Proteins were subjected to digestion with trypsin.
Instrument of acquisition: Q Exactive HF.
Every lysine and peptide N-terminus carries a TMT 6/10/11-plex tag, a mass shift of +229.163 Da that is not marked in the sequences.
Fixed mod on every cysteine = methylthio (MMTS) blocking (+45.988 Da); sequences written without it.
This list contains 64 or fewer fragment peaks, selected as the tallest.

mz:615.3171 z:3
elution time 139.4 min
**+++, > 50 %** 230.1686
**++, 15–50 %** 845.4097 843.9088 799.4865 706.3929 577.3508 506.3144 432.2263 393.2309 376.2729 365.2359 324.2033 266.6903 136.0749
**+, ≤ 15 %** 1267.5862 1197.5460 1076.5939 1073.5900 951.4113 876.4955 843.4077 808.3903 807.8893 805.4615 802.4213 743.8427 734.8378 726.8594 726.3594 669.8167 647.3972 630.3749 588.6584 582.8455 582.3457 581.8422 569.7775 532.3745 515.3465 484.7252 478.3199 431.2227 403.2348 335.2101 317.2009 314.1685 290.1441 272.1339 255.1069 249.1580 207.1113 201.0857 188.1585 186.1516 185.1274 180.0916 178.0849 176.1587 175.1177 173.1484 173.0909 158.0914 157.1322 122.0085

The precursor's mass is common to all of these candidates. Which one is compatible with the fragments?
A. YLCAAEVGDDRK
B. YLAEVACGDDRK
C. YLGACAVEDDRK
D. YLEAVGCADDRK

B: YLAEVACGDDRK.

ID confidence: 0.99
What each peak is: 230.1686 whole tag, 324.2033 y3++, 393.2309 b1, 706.3929 b4, 136.0749 imm. Y, 266.6903 y2++, 506.3144 b2, 376.2729 y1, 577.3508 b3, 365.2359 a1, 1197.5460 b9, 805.4615 b5, 726.8594 y11++ iso1, 569.7775 y8++, 669.8167 y10++, 726.3594 y11++, 876.4955 b6, 478.3199 a2, 157.1322 int(LA-CO), 185.1274 int(LA), 201.0857 int(AE), 515.3465 y2-NH3, 484.7252 y6++, 532.3745 y2, 802.4213 y5-NH3, 951.4113 y6-NH3, 1267.5862 y9, 647.3972 y3, 272.1339 int(DR), 734.8378 b11++, 314.1685 int(LAE), 173.0909 int(AE-CO), 630.3749 y3-NH3